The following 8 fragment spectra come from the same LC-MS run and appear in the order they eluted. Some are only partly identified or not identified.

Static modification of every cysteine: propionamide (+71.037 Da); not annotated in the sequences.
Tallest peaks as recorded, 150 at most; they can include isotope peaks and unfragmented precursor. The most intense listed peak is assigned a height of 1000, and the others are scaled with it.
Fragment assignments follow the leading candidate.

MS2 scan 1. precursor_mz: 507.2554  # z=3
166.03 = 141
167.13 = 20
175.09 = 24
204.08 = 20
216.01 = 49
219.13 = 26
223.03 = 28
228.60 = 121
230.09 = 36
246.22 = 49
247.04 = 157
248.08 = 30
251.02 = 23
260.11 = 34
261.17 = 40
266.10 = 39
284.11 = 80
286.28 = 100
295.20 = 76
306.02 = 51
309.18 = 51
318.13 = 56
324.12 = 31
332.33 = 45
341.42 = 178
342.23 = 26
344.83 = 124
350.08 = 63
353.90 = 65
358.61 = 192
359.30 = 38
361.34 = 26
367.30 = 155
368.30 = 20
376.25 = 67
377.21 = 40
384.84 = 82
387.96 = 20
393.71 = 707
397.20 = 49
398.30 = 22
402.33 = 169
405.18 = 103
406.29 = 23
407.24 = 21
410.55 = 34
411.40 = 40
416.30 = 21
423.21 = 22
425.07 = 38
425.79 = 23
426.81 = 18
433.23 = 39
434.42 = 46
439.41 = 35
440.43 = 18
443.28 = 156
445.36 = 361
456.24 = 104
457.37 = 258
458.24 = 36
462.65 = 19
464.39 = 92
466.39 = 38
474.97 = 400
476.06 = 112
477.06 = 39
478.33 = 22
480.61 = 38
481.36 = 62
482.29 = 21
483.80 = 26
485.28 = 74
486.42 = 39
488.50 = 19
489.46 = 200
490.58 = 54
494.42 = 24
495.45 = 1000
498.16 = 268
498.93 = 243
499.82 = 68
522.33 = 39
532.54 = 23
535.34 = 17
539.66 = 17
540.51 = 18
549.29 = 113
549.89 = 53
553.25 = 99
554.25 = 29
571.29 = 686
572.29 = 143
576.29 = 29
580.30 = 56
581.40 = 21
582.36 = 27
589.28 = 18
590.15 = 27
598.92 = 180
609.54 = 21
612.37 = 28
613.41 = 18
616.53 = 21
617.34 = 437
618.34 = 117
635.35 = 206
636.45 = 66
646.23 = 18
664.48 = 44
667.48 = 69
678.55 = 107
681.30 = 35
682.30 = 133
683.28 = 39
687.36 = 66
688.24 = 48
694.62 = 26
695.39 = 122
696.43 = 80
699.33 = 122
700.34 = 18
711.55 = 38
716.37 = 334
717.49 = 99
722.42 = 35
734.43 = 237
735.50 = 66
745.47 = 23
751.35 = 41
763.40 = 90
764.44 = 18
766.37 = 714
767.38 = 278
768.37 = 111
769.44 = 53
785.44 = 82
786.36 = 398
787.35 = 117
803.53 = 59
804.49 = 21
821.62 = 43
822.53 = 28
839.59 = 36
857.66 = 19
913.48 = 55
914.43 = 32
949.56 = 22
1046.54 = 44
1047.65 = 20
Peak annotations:
393.71 y7^2+
571.29 y5
617.34 b6-H2O
474.97 b9^2+
786.36 y7
445.36 y12^3+
716.37 b7-H2O
734.43 b7
635.35 b6
598.92 y11^2+
402.33 b8-H2O^2+
443.28 y8^2+
572.29 y5 M+1
682.30 y6-NH3
699.33 y6
228.60 y4^2+
787.35 y7 M+1
618.34 b6-H2O M+1
549.29 y10^2+
678.55 b13-H2O^2+
456.24 y4
405.18 b4-H2O
286.28 y5^2+
717.49 b7-H2O M+1
553.25 y5-H2O
464.39 y13^3+
384.84 y7-H2O^2+
284.11 y2
735.50 b7 M+1
636.45 b6 M+1
683.28 y6-NH3 M+1
522.33 b5
324.12 b3
406.29 b4-H2O M+1
949.56 b9
423.21 b4
700.34 y6 M+1
Matches:
* EGHVVLVSQN(+0.98)GDHK | almost certain, 98%
Backbone bonds with an ion: 11 of 13

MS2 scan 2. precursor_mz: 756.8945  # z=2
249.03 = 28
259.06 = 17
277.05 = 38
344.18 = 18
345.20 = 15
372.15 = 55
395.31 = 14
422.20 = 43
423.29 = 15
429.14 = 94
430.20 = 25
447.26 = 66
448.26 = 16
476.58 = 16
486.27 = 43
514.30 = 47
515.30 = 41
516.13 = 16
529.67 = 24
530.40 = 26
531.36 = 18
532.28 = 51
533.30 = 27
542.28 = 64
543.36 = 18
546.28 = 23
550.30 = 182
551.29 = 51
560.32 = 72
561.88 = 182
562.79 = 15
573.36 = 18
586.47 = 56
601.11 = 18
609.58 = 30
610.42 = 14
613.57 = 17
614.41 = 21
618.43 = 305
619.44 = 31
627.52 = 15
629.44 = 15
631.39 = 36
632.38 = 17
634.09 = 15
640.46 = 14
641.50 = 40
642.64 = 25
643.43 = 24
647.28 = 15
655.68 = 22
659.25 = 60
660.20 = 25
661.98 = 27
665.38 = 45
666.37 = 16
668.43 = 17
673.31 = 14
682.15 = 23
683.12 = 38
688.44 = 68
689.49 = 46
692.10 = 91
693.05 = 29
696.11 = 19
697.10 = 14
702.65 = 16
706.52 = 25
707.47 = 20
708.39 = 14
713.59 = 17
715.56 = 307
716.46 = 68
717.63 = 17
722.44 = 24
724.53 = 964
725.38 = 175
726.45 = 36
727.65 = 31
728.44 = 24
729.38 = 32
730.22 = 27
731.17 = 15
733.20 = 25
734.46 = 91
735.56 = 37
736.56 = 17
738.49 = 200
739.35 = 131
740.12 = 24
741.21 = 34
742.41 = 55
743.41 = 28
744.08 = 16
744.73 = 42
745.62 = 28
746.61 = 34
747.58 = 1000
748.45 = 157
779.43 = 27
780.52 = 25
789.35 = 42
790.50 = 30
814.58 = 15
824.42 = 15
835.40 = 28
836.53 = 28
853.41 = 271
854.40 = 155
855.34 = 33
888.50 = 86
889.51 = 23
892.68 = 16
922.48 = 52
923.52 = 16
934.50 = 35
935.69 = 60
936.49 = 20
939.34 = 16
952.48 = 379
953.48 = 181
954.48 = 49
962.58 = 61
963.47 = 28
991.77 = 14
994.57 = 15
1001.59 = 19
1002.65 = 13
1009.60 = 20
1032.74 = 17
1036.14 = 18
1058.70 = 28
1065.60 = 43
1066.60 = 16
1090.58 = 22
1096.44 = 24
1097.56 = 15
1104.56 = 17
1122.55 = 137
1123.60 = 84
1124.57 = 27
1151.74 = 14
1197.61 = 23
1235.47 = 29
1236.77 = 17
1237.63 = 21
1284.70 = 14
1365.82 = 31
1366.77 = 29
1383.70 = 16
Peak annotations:
747.58 precursor-H2O^2+
952.48 y8
618.43 y11^2+
853.41 y7
561.88 y10^2+
550.30 y4
953.48 y8 M+1
854.40 y7 M+1
1122.55 y10
429.14 b4-H2O
692.10 y12^2+
1123.60 y10 M+1
560.32 b5
447.26 b4
542.28 b5-H2O
962.58 b9
372.15 b3-H2O
742.41 b7-H2O
551.29 y4 M+1
665.38 y5
422.20 y3
1065.60 y9
277.05 b2
631.39 a6
835.40 y7-H2O
963.47 b9 M+1
249.03 a2
743.41 b7-H2O M+1
1090.58 b10
1237.63 b11
543.36 b5-H2O M+1
666.37 y5 M+1
1066.60 y9 M+1
448.26 b4 M+1
423.29 y3 M+1
Matches:
* EFIGIVTSDKM(+15.99)QK isolated at M+1 | almost certain, 99%
Backbone bonds with an ion: 10 of 12

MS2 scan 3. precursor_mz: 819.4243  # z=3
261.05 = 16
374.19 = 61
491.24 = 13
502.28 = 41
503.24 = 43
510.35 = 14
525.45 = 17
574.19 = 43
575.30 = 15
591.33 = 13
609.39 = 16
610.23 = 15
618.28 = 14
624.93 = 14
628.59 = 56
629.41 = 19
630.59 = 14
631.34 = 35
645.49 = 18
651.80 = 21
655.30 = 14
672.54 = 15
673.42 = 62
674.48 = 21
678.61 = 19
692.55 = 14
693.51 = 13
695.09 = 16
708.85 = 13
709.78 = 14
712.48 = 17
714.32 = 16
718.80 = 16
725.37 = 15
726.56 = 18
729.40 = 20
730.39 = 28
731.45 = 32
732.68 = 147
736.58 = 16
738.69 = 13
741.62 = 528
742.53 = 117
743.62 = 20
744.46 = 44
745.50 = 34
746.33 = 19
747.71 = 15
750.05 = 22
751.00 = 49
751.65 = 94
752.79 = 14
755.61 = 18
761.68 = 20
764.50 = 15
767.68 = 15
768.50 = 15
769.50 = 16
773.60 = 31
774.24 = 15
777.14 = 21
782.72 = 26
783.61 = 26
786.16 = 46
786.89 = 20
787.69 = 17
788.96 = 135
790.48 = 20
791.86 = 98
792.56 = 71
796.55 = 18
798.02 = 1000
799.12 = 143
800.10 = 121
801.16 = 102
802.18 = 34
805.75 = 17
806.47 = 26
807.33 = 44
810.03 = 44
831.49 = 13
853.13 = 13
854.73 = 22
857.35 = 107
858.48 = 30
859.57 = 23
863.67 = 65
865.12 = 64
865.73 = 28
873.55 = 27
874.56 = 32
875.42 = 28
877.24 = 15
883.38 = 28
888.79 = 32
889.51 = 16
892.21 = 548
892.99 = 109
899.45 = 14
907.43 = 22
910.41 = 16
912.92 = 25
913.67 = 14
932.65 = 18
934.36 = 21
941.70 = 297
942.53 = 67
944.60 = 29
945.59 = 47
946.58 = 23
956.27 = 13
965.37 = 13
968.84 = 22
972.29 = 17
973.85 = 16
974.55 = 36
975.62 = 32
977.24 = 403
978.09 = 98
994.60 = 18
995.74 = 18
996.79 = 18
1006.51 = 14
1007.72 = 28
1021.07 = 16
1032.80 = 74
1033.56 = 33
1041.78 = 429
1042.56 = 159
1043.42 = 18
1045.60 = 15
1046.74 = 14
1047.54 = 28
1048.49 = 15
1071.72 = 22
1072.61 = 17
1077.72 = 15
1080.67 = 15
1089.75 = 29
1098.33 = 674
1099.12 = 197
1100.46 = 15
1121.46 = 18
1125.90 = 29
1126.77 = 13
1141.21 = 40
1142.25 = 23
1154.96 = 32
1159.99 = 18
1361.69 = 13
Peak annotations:
1098.33 y19^2+
892.21 y15^2+
741.62 y12^2+
1041.78 y18^2+
977.24 y17^2+
941.70 y16^2+
732.68 y19^3+ or y12-H2O^2+
857.35 y7
863.67 y14^2+
673.42 b6
374.19 b3
744.46 y6
574.19 b5
503.24 b4
502.28 y4
1141.21 b20^2+
974.55 b9
631.34 y5
858.48 y7 M+1
730.39 b7
674.48 b6 M+1
575.30 b5 M+1
Matches:
* M(+15.99)ILEAVGEDPKRQDLLETPER isolated at M+1 | almost certain, 99%
Backbone bonds with an ion: 12 of 20

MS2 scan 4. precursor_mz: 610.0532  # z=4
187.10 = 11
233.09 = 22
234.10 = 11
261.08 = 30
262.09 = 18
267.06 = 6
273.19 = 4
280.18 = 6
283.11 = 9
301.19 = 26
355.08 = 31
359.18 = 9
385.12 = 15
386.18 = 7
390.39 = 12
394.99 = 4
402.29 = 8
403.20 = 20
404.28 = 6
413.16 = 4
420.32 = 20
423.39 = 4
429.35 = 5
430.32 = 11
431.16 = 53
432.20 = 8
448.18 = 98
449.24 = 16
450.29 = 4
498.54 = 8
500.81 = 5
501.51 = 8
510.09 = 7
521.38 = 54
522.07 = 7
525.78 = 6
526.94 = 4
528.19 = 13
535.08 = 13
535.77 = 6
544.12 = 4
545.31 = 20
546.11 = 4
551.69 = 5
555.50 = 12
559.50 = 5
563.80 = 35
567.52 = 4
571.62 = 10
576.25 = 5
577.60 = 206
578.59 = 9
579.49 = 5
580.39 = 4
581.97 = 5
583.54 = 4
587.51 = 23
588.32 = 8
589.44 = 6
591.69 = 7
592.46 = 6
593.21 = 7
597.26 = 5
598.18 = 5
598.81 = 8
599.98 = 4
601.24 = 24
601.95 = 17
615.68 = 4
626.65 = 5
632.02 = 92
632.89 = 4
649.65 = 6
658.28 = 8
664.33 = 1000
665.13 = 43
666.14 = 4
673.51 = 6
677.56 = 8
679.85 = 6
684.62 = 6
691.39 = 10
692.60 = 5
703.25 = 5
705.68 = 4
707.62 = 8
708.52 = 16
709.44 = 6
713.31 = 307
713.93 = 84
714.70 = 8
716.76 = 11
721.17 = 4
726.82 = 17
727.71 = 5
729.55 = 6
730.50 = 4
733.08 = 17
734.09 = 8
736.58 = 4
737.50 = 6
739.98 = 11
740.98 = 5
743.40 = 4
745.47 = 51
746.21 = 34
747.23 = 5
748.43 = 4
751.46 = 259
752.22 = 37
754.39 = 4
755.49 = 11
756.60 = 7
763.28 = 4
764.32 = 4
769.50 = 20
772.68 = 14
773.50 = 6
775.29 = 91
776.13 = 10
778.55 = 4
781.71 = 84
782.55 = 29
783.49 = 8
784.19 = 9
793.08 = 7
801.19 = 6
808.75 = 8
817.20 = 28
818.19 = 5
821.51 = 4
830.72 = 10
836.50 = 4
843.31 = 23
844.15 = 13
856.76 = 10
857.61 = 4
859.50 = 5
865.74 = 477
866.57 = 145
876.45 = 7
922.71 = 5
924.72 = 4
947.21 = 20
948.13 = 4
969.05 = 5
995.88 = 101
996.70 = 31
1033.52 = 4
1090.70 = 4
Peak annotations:
664.33 b12^2+ or y17^3+
865.74 y15^2+
713.31 y18^3+
751.46 y19^3+
577.60 y15^3+
995.88 y17^2+
448.18 b4
632.02 y16^3+
781.71 y13^2+
521.38 y13^3+
431.16 b4-NH3
817.20 y14^2+
301.19 b3
947.21 y16^2+
449.24 b4 M+1
432.20 b4-NH3 M+1
Matches:
* N(+0.98)ANFPYPAPPKETDDYDKIIK | about even, 55%
* NAN(+0.98)FPYPAPPKETDDYDKIIK | about even, 40%
Positional isomers that this scan does not fully resolve.

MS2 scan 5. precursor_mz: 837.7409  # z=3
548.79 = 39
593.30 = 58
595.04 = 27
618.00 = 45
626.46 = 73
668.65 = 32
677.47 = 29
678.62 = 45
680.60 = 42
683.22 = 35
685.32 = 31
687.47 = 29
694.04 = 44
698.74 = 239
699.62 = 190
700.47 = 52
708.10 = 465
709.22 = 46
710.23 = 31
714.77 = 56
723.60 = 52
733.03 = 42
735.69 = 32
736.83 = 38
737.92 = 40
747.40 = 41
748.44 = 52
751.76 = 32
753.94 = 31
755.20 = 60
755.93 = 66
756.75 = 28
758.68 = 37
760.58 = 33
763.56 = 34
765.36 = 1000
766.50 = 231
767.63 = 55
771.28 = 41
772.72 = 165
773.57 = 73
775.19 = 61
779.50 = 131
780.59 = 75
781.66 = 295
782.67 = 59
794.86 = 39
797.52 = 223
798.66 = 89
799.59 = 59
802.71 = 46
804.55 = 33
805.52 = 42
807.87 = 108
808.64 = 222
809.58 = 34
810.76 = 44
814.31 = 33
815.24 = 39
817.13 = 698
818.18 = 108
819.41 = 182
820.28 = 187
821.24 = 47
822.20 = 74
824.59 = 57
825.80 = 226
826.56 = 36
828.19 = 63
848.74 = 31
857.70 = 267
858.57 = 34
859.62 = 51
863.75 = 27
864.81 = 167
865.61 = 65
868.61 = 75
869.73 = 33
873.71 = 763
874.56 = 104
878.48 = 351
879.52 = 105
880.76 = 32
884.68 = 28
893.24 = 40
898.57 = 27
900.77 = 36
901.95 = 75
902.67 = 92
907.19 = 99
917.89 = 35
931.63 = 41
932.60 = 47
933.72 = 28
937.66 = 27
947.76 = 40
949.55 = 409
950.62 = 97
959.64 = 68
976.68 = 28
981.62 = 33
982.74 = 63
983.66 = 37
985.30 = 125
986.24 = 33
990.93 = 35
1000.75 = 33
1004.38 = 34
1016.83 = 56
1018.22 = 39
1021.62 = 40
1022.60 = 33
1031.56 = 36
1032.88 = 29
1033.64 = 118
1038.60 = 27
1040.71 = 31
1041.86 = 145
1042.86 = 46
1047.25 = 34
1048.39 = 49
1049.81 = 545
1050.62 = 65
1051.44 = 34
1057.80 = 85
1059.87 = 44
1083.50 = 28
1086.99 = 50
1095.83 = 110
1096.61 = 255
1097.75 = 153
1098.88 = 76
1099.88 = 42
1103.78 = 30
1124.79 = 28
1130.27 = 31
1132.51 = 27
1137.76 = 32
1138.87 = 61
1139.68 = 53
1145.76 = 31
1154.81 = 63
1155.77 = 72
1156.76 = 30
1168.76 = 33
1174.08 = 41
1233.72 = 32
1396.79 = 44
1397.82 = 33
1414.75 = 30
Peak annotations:
765.36 y8
873.71 b15^2+
817.13 b14^2+
708.10 b12^2+
949.55 y10
878.48 y9
781.66 b13^2+
857.70 y16^2+
1096.61 y11
766.50 y8 M+1
797.52 b7
1097.75 y11 M+1
1041.86 y19^2+
779.50 b7-H2O
985.30 y18^2+
1095.83 b20^2+
879.52 y9 M+1
907.19 y17^2+
950.62 y10 M+1
798.66 b7 M+1
780.59 b7-H2O M+1
1414.75 b12
Matches:
* EGEILRVPQDNYFALGDNSASSK isolated at M+1 | highly likely, 90%
* EGEILRVPQDN(+0.98)YFALGDNSASSK | less likely, 5%
Either deamidation, or the instrument picked a heavier isotope.
Backbone bonds with an ion: 9 of 22

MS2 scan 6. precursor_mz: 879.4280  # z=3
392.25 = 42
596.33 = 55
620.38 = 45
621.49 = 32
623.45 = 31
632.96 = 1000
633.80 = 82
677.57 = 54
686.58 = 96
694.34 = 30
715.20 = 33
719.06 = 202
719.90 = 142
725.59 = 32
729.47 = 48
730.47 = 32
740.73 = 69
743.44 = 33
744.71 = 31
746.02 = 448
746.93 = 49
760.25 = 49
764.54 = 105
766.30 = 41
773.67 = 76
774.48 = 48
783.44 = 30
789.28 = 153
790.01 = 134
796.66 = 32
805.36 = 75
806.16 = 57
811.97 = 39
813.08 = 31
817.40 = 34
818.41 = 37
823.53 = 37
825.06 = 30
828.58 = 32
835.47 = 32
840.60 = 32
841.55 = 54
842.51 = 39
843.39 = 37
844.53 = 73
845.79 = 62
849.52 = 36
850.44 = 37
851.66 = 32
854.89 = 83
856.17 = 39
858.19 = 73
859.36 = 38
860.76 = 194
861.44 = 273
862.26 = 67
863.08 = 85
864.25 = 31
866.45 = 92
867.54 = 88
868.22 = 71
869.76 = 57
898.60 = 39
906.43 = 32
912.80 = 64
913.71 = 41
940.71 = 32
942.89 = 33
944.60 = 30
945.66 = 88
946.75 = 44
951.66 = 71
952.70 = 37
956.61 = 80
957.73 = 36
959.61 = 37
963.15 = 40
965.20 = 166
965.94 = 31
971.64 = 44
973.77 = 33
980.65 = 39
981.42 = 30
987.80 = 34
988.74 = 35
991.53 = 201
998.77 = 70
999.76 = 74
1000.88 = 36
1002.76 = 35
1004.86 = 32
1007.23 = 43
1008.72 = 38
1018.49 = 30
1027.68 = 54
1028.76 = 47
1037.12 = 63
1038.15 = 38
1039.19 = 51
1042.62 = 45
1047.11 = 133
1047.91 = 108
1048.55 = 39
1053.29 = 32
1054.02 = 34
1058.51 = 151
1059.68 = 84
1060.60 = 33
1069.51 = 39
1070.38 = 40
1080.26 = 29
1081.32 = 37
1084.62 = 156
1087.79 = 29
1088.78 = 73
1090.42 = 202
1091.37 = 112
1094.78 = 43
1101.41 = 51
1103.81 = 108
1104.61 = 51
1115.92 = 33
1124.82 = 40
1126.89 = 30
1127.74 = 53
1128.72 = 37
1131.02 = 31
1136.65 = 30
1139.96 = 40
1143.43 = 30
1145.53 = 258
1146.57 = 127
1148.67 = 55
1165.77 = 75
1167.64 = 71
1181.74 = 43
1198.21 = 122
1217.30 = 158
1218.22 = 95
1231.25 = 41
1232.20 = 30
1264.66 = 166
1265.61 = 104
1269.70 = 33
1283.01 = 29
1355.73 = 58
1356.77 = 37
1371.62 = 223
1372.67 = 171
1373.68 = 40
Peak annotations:
632.96 y10^2+
746.02 y12^2+
1145.53 b9
1371.62 b11
991.53 y16^2+
1372.67 b11 M+1
1264.66 y10
789.28 y13^2+
1058.51 b8
1146.57 b9 M+1
1265.61 y10 M+1
686.58 b11^2+
1059.68 b8 M+1
956.61 y7
1070.38 y8
957.73 y7 M+1
694.34 y5
Matches:
* FLQQHQYLSPEPPNDFAYWVR isolated at M+1 | almost certain, 98%
Backbone bonds with an ion: 7 of 20

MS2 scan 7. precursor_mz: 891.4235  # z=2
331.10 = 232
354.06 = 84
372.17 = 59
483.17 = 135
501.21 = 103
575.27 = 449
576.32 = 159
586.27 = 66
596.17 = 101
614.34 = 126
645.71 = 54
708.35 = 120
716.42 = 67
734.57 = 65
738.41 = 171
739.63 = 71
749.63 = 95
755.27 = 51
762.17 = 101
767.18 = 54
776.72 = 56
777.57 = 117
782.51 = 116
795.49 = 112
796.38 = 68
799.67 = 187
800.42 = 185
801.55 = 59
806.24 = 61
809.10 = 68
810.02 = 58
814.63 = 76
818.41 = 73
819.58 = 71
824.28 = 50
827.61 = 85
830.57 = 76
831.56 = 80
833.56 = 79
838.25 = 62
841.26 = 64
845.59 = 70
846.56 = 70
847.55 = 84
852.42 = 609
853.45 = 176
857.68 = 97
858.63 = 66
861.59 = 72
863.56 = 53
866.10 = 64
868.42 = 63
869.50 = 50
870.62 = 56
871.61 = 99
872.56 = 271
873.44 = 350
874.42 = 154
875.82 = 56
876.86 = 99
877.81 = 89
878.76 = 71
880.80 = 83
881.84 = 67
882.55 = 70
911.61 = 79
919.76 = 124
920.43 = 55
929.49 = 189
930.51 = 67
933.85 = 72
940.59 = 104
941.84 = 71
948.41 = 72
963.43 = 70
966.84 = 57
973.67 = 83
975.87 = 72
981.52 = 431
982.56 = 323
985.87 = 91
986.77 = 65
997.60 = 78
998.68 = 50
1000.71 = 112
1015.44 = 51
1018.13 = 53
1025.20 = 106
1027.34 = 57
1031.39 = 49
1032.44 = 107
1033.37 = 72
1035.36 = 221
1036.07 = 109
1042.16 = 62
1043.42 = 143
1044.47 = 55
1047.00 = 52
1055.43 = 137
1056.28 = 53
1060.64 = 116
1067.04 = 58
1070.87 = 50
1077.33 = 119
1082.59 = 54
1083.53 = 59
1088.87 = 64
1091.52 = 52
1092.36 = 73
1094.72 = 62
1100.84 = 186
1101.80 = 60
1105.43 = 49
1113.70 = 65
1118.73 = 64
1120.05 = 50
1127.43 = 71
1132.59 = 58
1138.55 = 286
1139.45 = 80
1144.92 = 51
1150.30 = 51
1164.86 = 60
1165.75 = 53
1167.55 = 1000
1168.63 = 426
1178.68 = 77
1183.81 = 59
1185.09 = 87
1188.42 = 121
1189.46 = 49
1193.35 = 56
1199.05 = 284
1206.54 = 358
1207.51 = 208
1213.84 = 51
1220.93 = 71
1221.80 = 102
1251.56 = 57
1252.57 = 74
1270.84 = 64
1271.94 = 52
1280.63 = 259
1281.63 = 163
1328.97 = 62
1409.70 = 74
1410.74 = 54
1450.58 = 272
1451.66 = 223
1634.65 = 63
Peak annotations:
1167.55 y10
852.42 y8
575.27 y5
981.52 y9
1168.63 y10 M+1
1206.54 b10
982.56 y9 M+1
1450.58 b12
1280.63 y11
331.10 y3
1451.66 b12 M+1
1207.51 b10 M+1
929.49 b7
800.42 b6
853.45 y8 M+1
738.41 y6
1281.63 y11 M+1
576.32 y5 M+1
1043.42 b9
483.17 b4-H2O
614.34 b5
795.49 y7
501.21 b4
762.17 y13^2+
1409.70 y12
963.43 y9-H2O
796.38 y7 M+1
930.51 b7 M+1
586.27 a5
1634.65 b14
801.55 b6 M+1
372.17 b3
1044.47 b9 M+1
1410.74 y12 M+1
1015.44 a9
Matches:
* EELEIWEGGYPFPSK isolated at M+1 | almost certain, 99%
Backbone bonds with an ion: 11 of 14

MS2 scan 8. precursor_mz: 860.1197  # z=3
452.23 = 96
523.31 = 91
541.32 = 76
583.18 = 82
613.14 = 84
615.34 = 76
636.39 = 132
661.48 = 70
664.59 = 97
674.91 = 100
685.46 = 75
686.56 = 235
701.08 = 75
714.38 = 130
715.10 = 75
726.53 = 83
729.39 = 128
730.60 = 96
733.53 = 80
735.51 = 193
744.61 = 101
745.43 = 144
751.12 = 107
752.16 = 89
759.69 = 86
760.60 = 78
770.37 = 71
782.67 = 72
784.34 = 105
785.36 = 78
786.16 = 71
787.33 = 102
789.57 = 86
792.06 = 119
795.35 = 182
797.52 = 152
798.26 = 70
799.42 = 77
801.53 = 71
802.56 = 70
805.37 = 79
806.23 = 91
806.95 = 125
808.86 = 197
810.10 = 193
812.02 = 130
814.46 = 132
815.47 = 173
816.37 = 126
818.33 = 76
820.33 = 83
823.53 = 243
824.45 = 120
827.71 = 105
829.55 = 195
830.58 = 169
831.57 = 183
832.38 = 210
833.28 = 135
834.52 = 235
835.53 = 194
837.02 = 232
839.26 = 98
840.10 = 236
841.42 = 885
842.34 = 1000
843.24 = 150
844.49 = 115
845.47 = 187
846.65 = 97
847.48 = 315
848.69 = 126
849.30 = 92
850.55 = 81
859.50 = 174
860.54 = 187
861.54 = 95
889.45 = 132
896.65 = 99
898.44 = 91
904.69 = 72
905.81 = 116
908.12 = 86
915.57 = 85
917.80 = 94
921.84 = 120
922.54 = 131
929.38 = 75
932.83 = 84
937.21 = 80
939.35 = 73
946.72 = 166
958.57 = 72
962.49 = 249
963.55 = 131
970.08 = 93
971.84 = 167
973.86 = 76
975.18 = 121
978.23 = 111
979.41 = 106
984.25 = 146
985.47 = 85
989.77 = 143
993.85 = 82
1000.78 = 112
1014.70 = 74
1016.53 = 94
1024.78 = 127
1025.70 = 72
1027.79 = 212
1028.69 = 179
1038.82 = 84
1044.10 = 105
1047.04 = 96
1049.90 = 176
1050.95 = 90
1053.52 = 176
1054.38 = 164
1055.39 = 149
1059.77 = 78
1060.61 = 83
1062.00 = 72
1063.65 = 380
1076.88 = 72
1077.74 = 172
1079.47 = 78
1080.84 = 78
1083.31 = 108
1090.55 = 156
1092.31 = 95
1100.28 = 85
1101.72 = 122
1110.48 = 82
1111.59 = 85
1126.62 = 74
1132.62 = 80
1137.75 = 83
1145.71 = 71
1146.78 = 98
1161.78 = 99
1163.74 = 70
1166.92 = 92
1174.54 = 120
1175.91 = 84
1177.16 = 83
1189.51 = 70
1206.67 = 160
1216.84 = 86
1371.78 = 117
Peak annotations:
1063.65 b20^2+
962.49 y10
686.56 y14^2+
834.52 y8
837.02 b15^2+
735.51 y7
1206.67 b10
1090.55 y11
636.39 y6
963.55 y10 M+1
714.38 b6
1371.78 y14
751.12 y15^2+
744.61 b13^2+
1161.78 y12
1146.78 y22^2+
452.23 y4
523.31 y5
799.42 b14-H2O^2+
801.53 b7
Matches:
* WVEIDASLYEPIAQGAVVLAYAAK isolated at M+1 | more likely than not, 80%
* WVEIDASLYEPIAQ(+0.98)GAVVLAYAAK | less likely, 5%
Either deamidation, or the instrument picked a heavier isotope.

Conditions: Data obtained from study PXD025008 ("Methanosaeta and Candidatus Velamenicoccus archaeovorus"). Differential ultracentrifugation (10 000 S and 100 S), protein extraction, SDS-PAGE with 10 slices per lane, in-gel trypsin digestion, C18 ZipTip cleanup, Easy-nLC II nano-HPLC with LTQ Orbitrap Velos MS/MS. Experimental condition: run type: fraction series; organism: Methanosaeta and Candidatus Velamenicoccus archaeovorus (enrichment culture); material: cells; medium: methanogenic medium with limonene as carbon source; fraction: gel slice 10. The peptides result from digestion with trypsin. Mass spectrometer: LTQ Orbitrap Velos. Fragmentation method: CID. Fragment tolerance: 0.5 m/z.